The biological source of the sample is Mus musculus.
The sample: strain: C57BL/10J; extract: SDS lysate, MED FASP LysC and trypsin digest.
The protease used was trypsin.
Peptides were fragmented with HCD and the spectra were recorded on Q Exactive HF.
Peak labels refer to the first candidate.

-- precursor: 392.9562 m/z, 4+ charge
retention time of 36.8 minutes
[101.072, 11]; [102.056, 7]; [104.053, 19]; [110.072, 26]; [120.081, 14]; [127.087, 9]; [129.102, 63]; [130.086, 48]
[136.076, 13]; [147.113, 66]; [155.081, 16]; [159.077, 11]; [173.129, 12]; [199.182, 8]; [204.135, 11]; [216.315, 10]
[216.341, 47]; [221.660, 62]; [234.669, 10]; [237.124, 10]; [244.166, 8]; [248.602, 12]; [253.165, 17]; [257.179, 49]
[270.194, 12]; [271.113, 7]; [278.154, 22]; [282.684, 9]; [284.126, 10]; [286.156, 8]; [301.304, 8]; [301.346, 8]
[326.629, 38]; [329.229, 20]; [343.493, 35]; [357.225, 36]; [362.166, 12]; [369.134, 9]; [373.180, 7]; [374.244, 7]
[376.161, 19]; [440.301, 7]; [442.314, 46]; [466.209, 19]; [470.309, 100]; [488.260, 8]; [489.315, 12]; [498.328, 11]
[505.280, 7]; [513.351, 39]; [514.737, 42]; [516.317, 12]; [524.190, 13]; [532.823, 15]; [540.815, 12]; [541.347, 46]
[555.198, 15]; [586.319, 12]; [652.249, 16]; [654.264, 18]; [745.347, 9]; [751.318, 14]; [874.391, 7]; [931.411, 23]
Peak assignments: 147.113 (y1 +K); 278.154 (y2 +M); 505.280 (y4 +QV); 745.347 (y6 +CH); 373.180 (y6 2+); 874.391 (y7 +E); 931.411 (y8 +G); 466.209 (y8 2+); 514.737 (y9 2+ +P); 343.493 (y9 3+); 270.194 (b2 +LR); 357.225 (b3 +S); 470.309 (b4 +L); 541.347 (b5 +A); 129.102 (y1-H2O); 130.086 (y1-NH3); 488.260 (y4-NH3); 253.165 (b2-NH3); 127.087 (b2-NH3 2+); 329.229 (a3); 442.314 (a4); 513.351 (a5); 155.081 (int. PG); 284.126 (int. PGE); 369.134 (int. CHQ); 524.190 (int. PGECH); 652.249 (int. PGECHQ); 101.072 (Imm-Q); 102.056 (Imm-E); 104.053 (Imm-M); 110.072 (Imm-H)
Best hit: LRSLAPGECHQVMK
Estimated confidence: confident, 99%
Alternatives: none
Modifications: none | Calculated monoisotopic mass: 1567.7963 Da | Intensity explained: 61% | Backbone bonds with an ion: 10 of 13 | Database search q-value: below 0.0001 | Species: Mus musculus | Precursor neutral mass: 1567.796 Da | Order taken from the database: L1-R2, C9-H10, Q11-V12